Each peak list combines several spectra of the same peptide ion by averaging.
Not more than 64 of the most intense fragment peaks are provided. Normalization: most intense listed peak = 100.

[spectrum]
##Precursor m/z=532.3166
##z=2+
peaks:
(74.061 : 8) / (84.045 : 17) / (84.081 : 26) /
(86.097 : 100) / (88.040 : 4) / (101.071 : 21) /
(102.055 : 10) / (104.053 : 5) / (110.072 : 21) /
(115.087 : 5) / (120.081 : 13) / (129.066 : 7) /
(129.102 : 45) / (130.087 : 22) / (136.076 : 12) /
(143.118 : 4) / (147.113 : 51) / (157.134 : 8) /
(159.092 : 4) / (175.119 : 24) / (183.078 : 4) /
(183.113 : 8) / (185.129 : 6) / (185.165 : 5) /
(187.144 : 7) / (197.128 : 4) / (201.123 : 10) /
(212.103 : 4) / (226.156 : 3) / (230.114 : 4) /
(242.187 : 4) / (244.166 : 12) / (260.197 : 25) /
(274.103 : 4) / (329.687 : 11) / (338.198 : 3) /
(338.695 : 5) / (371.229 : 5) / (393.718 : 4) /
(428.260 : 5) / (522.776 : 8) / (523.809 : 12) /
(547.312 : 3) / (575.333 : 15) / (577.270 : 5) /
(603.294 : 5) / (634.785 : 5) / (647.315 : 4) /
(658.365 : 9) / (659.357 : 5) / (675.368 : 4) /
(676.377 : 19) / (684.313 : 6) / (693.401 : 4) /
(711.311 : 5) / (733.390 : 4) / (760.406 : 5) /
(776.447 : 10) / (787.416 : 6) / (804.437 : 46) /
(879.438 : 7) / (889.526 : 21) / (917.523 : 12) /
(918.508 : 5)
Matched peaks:
  147.11 y1
  260.20 y2
  428.26 b4
  575.33 b5
  676.38 b6
  338.70 b6^2
  804.44 b7
  917.52 b8
  129.10 y1-H2O
  130.09 y1-NH3
  242.19 y2-H2O
  371.23 y3-NH3
  889.53 y8-H2O
  658.37 b6-H2O
  659.36 b6-NH3
  329.69 b6-H2O^2
  787.42 b7-NH3
  393.72 b7-H2O^2
  776.45 a7
  523.81 precursor-NH3^2
  183.11 LS-H2O internal
  201.12 LS internal
  212.10 TQ-H2O internal
  230.11 TQ internal
  74.06 immonium T
  84.05 immonium Q-NH3
  84.08 immonium K-NH3
  86.10 immonium L/I
  101.07 immonium Q
  120.08 immonium F
Peptide candidates: {"RLSAFTQLK": "high"}
Mods: none
Molecular formula: C48H82N14O13
Protein: Isopentenyl-diphosphate Delta-isomerase (idi, Q46822)
Protein positions: 174-182

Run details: The sample material stems from Escherichia coli. Spectra were acquired by HCD fragmentation.